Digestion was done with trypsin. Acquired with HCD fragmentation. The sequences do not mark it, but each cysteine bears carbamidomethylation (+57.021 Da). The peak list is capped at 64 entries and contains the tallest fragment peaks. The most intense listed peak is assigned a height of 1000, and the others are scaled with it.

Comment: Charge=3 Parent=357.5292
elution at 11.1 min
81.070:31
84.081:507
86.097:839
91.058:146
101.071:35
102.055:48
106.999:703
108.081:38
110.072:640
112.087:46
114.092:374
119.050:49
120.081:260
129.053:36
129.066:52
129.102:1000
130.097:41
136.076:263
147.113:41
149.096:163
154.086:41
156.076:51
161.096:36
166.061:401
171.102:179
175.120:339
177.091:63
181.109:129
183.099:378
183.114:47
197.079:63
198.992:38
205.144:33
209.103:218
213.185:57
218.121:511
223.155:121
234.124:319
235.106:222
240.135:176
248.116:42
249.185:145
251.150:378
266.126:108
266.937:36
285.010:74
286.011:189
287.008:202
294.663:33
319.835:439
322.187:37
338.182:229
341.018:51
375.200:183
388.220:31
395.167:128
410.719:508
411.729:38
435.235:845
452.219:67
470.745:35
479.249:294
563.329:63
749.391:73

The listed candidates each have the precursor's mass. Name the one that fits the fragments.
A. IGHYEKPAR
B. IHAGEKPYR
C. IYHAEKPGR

B; IHAGEKPYR.

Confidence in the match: confident
Matched peaks: [(84.081, "imm(K-NH3)"), (86.097, "imm(L/I)"), (101.071, "internal-AG-CO"), (102.055, "imm(E)"), (110.072, "imm(H)"), (112.087, "imm(R-NH3)"), (129.066, "internal-AG"), (136.076, "imm(Y)"), (175.120, "y1"), (181.109, "internal-HA-CO"), (209.103, "internal-HA"), (218.121, "y3(2+)"), (223.155, "a2"), (251.150, "b2"), (266.126, "internal-HAG"), (319.835, "y8(3+)"), (322.187, "b3"), (338.182, "y2"), (375.200, "y6(2+)"), (395.167, "internal-HAGE"), (410.719, "y7(2+)"), (435.235, "y3"), (479.249, "y8(2+)"), (563.329, "y4"), (749.391, "y6")]